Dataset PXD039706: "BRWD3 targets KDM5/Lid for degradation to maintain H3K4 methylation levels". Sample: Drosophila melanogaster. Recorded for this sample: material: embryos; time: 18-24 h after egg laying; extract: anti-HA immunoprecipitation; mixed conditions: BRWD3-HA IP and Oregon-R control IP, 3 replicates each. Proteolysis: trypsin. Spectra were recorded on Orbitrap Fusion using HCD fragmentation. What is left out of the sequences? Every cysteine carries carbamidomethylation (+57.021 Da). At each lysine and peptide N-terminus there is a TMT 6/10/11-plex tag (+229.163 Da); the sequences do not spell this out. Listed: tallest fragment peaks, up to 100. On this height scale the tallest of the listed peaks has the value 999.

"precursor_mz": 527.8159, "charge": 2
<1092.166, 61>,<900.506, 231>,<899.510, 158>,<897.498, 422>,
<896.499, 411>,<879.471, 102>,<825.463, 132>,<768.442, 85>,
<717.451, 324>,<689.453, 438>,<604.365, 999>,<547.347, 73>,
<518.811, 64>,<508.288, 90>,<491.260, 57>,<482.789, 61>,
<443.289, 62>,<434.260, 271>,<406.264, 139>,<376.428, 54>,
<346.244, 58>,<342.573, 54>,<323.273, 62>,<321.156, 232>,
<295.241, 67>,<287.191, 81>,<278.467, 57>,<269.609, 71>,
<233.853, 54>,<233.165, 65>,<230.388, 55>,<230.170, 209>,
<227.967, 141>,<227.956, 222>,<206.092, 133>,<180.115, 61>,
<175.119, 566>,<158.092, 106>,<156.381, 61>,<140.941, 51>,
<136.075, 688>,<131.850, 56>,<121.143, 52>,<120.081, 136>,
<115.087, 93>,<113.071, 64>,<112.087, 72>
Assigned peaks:
- immonium R-17, 112.087
- immonium F, 120.081
- immonium Y, 136.075
- y1-17, 158.092
- y1, 175.119
- cleaved tag, 230.170
- b1, 287.191
- y2-17, 321.156
- a2, 406.264
- b2, 434.260
- y4-17, 491.260
- y4, 508.288
- precursor-18^2+, 518.811
- b3, 547.347
- b4, 604.365
- a5, 689.453
- b5, 717.451
- y6, 768.442
Assignment: GFLGLYR
Chance of being right: 98%
Precursor mass error: -0.2 ppm
Share of listed intensity explained: 59%
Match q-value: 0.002
Protein: Citrate transport protein (sea, Q7KSQ0)
Protein's organism: Drosophila melanogaster
Observed mass: 1053.617 Da
Residues whose order the peaks leave open: none